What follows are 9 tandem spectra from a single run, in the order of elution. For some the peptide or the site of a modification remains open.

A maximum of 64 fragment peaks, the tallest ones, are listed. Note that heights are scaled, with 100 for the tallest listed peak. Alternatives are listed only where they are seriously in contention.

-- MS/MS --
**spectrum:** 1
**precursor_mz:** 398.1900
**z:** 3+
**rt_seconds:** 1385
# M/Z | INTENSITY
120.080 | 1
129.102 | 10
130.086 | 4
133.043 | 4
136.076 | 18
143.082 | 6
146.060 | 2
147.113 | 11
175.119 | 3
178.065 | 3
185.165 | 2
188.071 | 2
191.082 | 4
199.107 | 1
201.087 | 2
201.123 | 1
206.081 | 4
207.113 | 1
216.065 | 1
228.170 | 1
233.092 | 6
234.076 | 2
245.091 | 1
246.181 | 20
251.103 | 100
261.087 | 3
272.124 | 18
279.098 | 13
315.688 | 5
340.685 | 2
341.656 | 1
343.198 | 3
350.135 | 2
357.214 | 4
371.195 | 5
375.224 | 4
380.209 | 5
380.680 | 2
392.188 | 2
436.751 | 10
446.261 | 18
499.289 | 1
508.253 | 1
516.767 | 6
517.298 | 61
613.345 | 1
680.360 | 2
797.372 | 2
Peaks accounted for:
175.119  y1
315.688  y5^2+
380.209  y6^2+
436.751  y7^2+
516.767  y8^2+
613.345  y5-NH3
508.253  y8-NH3^2+
133.043  a1
392.188  precursor-H2O^3+
Proposed peptide: C(cam)C(cam)LEGERLR, probable, 90%
Precursor error: -0.6 ppm | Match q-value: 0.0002 | Protein: Complement C4B (Chido/Rodgers blood group) (LOC127366977, A0A8C4ES51) | Residues: 717-725 | Organism: Dicentrarchus labrax

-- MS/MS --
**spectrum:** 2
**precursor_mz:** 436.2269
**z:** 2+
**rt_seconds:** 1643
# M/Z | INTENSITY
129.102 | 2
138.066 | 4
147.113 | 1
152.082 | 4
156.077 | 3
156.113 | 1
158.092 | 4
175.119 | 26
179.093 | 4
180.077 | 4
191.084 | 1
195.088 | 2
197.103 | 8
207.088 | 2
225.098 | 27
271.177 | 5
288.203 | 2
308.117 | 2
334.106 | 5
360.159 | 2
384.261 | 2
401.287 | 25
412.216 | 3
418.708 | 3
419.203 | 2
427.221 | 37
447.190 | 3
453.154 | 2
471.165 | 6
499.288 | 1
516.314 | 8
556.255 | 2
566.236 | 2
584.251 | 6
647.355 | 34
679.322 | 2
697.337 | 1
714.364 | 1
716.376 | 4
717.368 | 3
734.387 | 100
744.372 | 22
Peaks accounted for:
175.119  y1
288.203  y2
401.287  y3
516.314  y4
647.355  y5
734.387  y6
225.098  b2
471.165  b4
584.251  b5
697.337  b6
158.092  y1-NH3
271.177  y2-NH3
384.261  y3-NH3
499.288  y4-NH3
716.376  y6-H2O
207.088  b2-H2O
453.154  b4-H2O
566.236  b5-H2O
679.322  b6-H2O
197.103  a2
556.255  a5
427.221  precursor-H2O^2+
334.106  int. SMD
360.159  int. MDL
447.190  int. SMDL
Proposed peptide: HSMDLLR, confident, 99%
Precursor error: +1.2 ppm | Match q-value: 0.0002 | Protein: N-acetylmuramoyl-L-alanine amidase (pglyrp2, A0A8P4G1N3) | Residues: 431-437 | Organism: Dicentrarchus labrax

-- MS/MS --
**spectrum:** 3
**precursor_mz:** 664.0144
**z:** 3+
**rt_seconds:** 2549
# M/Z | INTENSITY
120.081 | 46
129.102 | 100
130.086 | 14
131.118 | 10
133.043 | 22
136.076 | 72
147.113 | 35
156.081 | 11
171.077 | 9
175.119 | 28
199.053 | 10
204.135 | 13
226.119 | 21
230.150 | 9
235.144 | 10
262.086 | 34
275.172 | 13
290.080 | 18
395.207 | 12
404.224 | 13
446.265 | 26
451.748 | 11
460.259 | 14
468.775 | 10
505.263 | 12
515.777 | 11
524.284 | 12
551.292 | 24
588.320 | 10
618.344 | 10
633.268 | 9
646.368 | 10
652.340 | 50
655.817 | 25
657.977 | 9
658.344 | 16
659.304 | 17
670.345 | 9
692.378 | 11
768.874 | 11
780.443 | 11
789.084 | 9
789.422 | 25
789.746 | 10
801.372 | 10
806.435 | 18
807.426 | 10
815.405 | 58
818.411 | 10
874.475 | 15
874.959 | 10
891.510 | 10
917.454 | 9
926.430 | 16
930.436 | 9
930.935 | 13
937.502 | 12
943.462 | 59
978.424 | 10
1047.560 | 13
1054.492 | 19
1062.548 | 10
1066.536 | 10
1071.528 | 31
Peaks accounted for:
175.119  y1
404.224  y3
551.292  y4
652.340  y5
815.405  y6
943.462  y7
1071.528  y8
692.378  b5
806.435  b6
460.259  b7^2+
1047.560  b8
524.284  b8^2+
588.320  b9^2+
926.430  y7-NH3
1054.492  y8-NH3
395.207  b6-NH3^2+
451.748  b7-NH3^2+
515.777  b8-NH3^2+
658.344  precursor-NH3^3+
120.081  Imm-F
136.076  Imm-Y
Proposed peptide: FRKPYNLQQYTFQTR, confident, 99%
Precursor error: -0.4 ppm | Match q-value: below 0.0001

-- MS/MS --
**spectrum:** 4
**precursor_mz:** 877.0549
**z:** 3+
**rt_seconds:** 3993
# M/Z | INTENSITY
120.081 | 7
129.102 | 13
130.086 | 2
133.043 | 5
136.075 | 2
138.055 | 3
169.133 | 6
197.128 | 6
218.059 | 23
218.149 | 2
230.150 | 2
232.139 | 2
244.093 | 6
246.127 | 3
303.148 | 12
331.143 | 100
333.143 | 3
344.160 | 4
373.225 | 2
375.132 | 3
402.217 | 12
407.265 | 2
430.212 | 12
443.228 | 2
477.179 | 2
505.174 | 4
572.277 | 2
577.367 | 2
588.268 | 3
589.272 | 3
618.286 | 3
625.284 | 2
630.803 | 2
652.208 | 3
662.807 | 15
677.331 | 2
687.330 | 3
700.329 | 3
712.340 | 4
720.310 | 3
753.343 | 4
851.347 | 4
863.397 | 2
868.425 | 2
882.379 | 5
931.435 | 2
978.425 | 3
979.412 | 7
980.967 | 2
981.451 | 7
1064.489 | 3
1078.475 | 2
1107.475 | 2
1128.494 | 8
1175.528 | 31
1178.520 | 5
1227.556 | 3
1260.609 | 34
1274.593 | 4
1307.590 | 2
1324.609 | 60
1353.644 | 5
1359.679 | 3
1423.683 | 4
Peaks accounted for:
232.139  y2
589.272  y5
720.310  y6
851.347  y7
979.412  y8
1078.475  y9
1175.528  y10
588.268  y10^2+
1274.593  y11
931.435  y16^2+
980.967  y17^2+
244.093  b2
375.132  b3
344.160  y3-NH3
505.174  b4-NH3
652.208  b5-NH3
120.081  Imm-F
Proposed peptide: QDMFM(ox)VDENTKVPVQMMNNEGR, confident, 98%
Precursor error: -0.5 ppm | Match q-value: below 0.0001 | Protein: Thyroxine-binding globulin (LOC127375470, A0A8P4KNY5) | Residues: 227-248 | Organism: Dicentrarchus labrax
Probably mixed in: C(cam)GLVPVM(ox)VEQYDEAK (2+), giving b2 218.059, y2 218.149, b3 331.143, b4 430.212, y5 625.284, y6 753.343, y7 882.379, y8 981.451, y9 1128.494, y10 1227.556, y11 1324.609, y12 1423.683

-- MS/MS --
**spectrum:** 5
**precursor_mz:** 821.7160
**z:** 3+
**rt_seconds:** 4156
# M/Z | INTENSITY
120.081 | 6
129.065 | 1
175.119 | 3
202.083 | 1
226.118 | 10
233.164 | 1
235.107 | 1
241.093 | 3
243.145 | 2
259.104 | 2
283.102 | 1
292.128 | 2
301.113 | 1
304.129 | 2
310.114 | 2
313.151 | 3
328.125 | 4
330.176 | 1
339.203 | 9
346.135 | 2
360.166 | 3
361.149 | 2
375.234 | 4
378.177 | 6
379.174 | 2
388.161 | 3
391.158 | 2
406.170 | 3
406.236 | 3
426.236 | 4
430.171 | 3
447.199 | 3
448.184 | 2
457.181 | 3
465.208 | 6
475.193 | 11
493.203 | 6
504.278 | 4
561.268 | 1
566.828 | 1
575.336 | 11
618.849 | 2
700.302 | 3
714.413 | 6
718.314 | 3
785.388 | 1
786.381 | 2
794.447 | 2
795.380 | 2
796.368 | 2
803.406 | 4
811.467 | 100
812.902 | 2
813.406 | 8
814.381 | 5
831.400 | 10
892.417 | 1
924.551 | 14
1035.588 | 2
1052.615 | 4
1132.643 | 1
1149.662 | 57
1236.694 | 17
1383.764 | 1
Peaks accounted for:
175.119  y1
795.380  y6
892.417  y7
243.145  b2-H2O
233.164  a2
120.081  Imm-F
Proposed peptide: FLGTWYDVAVASTC(cam)PHMQSHR, possible, 60%
Probably mixed in: GGSGFSPQLPPIETVR (2+), giving b3 202.083, b4 259.104, y3 375.234, b5 406.170, b6 493.203, y4 504.278, y6 714.413, b8 718.314, y7 811.467, b9 831.400, y8 924.551, y9 1052.615, y10 1149.662, y11 1236.694, y12 1383.764

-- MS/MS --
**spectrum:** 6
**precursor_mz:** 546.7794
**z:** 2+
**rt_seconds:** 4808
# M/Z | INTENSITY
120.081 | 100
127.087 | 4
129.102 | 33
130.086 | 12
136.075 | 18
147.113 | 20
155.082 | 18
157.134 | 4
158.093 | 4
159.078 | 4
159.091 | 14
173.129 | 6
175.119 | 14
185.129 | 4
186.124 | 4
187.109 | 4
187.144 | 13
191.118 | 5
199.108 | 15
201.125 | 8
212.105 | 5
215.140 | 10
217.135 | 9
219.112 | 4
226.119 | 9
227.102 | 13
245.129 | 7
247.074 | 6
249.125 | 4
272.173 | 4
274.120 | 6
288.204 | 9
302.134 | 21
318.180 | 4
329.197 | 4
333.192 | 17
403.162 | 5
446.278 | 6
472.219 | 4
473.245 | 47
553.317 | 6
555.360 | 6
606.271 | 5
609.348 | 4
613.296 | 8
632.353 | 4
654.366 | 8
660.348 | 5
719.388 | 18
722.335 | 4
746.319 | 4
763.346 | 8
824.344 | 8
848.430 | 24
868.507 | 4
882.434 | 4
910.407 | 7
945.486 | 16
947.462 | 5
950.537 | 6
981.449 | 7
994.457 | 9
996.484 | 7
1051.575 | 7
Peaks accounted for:
147.113  y1
333.192  y2
446.278  y3
632.353  y4
719.388  y5
848.430  y6
945.486  y7
473.245  y7^2+
245.129  b2
129.102  y1-H2O
130.086  y1-NH3
217.135  a2
199.108  int. PE-CO
227.102  int. PE
274.120  int. SW
403.162  int. ESW
613.296  int. PESWL
120.081  Imm-F
159.091  Imm-W
Proposed peptide: FPESWLWK, confident, 99%
Precursor error: +0.2 ppm | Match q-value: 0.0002 | Protein: Complement C3 (LOC127354389, A0A8C4HN87) | Residues: 750-757 | Organism: Dicentrarchus labrax

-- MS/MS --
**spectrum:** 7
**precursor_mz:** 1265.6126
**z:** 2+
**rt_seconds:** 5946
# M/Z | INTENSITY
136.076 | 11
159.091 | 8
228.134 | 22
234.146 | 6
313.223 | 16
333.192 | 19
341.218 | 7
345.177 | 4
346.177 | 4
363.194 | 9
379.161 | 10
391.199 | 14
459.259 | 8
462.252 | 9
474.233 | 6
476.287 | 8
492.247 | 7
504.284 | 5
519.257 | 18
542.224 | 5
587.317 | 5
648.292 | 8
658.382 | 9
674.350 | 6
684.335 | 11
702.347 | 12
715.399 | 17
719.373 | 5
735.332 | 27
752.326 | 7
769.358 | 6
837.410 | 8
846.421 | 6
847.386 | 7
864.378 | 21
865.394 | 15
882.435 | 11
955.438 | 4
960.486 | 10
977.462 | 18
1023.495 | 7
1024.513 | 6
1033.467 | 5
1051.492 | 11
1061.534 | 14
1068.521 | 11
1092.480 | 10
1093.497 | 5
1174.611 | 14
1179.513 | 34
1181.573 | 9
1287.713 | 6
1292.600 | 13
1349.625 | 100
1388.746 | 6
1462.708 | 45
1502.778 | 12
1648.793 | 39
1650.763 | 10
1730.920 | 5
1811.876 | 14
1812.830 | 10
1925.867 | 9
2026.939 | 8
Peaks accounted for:
333.192  y2
519.257  y4
735.332  y6
864.378  y7
977.462  y8
1092.480  y9
1179.513  y10
1292.600  y11
1349.625  y12
1462.708  y13
1648.793  y14
2026.939  y17
228.134  b3
341.218  b4
504.284  b5
719.373  b7
882.435  b8
1068.521  b9
587.317  b6-H2O
702.347  b7-NH3
1051.492  b9-NH3
313.223  a4
476.287  a5
379.161  int. YTN
391.199  int. GGLY
492.247  int. LYTN
542.224  int. YTNY
136.076  Imm-Y
159.091  Imm-W
Proposed peptide: IGGLYTNYWIGLSDIESEGEWK, confident, 99%
Precursor error: +1.7 ppm | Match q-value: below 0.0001 | Protein: C-type lectin domain-containing protein (LOC127366840, A0A8C4DX03) | Residues: 130-151 | Organism: Dicentrarchus labrax

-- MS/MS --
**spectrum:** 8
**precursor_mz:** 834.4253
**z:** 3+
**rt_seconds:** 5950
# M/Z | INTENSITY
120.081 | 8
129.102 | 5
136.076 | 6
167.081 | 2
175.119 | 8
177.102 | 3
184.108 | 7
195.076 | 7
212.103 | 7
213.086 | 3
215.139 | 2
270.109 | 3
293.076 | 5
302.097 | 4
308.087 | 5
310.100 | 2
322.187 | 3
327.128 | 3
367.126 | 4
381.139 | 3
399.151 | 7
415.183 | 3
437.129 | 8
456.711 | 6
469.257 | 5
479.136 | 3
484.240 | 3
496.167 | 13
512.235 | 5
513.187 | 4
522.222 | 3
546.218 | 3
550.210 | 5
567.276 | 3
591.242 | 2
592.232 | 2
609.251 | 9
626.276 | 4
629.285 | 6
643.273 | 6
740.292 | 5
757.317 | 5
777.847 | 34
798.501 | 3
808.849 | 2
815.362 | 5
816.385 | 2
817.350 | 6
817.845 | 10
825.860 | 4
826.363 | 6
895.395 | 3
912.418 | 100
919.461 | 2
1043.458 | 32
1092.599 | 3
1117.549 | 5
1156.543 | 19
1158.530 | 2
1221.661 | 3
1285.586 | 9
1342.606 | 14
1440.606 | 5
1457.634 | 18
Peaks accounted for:
175.119  y1
1092.599  y9
1221.661  y10
177.102  a2
120.081  Imm-F
136.076  Imm-Y
Proposed peptide: GFISSQDTIM(ox)ALEALAEYELKR, possible, 60%
Probably mixed in: NPDGELMPWC(cam)FFR (2+), giving b2 212.103, y2 322.187, b3 327.128, y3 469.257, b6 626.276, y4 629.285, b7 757.317, y5 815.362, y6 912.418, y7 1043.458, y8 1156.543, y9 1285.586, y10 1342.606, y11 1457.634

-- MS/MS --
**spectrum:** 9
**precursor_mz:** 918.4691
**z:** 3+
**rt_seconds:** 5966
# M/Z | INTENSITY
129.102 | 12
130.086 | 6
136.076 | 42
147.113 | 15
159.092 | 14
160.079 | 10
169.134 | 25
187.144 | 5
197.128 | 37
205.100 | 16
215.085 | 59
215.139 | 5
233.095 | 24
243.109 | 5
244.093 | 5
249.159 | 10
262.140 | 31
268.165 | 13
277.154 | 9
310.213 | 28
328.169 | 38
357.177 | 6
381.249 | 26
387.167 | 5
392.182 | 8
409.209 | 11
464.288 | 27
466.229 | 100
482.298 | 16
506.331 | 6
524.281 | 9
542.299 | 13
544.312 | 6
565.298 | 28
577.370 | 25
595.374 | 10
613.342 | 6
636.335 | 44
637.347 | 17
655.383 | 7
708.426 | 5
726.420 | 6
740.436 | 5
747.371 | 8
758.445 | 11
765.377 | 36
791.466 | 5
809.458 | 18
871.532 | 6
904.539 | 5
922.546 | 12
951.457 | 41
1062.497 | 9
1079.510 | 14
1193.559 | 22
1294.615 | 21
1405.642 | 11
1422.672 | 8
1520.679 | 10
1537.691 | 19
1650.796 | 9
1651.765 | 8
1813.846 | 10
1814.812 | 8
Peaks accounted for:
147.113  y1
262.140  y2
409.209  y3
466.229  y4
565.298  y5
636.335  y6
765.377  y7
951.457  y8
1079.510  y9
1193.559  y10
1294.615  y11
1422.672  y12
1537.691  y13
1813.846  y15
233.095  b2
542.299  b5
655.383  b6
726.420  b7
129.102  y1-H2O
130.086  y1-NH3
392.182  y3-NH3
747.371  y7-H2O
1062.497  y9-NH3
1405.642  y12-NH3
1520.679  y13-NH3
215.085  b2-H2O
328.169  b3-H2O
809.458  b8-H2O
922.546  b9-H2O
205.100  a2
169.134  int. PV-CO
187.144  int. TL-CO
197.128  int. PV
215.139  int. TL
243.109  int. NQ
244.093  int. DQ
249.159  int. IY-CO
277.154  int. IY
310.213  int. LPV
357.177  int. LDQ
381.249  int. PVIA
387.167  int. WEA
482.298  int. PVIAT
136.076  Imm-Y
159.092  Imm-W
Proposed peptide: MTLPVIATIYLDQTNQWEAVGFDK, confident, 99%
Precursor error: +2.6 ppm | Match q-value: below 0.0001 | Protein: Complement C3 (LOC127354389, A0A8C4HN87) | Residues: 1002-1025 | Organism: Dicentrarchus labrax

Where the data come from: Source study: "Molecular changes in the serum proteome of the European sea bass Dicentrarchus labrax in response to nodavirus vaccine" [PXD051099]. Source organism: Dicentrarchus labrax. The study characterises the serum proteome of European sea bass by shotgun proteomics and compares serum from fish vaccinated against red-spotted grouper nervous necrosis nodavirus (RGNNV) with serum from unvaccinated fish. Sample details: material: blood serum. Enzymatic digestion was performed using trypsin. The spectra were recorded on Orbitrap Exploris 480.